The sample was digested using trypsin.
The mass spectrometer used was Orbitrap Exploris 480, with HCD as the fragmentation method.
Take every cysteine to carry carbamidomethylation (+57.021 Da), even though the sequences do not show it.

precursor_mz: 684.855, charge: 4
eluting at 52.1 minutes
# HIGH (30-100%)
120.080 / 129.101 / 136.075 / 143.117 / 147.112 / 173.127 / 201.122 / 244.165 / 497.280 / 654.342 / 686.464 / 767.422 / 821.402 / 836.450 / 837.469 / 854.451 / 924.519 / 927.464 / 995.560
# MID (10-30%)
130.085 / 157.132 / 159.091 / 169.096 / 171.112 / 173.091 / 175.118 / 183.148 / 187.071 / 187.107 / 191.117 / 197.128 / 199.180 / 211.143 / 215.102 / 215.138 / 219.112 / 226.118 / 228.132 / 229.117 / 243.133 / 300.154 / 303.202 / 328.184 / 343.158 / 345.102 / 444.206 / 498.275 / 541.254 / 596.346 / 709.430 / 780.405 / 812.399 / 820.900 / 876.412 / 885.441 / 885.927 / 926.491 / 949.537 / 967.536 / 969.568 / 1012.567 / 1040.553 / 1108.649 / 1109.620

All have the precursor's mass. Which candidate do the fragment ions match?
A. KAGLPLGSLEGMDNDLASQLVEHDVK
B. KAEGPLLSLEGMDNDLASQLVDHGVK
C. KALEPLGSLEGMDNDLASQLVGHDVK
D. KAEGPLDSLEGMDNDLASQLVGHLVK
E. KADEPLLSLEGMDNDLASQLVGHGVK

Candidate E. A count of matched b and y ions gives 5 for A, 6 for B, 5 for C, 2 for D and 16 for E.

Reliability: confident, 99%
What each peak is:
* 129.101 = y1-H2O
* 995.560 = y10
* 654.342 = b6
* 924.519 = y9
* 854.451 = b8
* 497.280 = y5
* 836.450 = b8-H2O
* 821.402 = y16++ isotope
* 147.112 = y1
* 767.422 = b7
* 130.085 = y1-NH3
* 1108.649 = y11
* 303.202 = y3
* 596.346 = y6
* 820.900 = y16++
* 949.537 = b9-H2O
* 876.412 = y17-H2O++
* 444.206 = b4
* 541.254 = b5
* 967.536 = b9
* 343.158 = int. NDL
* 709.430 = y7
* 498.275 = y10++
* 345.102 = int. DND
* 300.154 = int. LEG
* 812.399 = y16-NH3++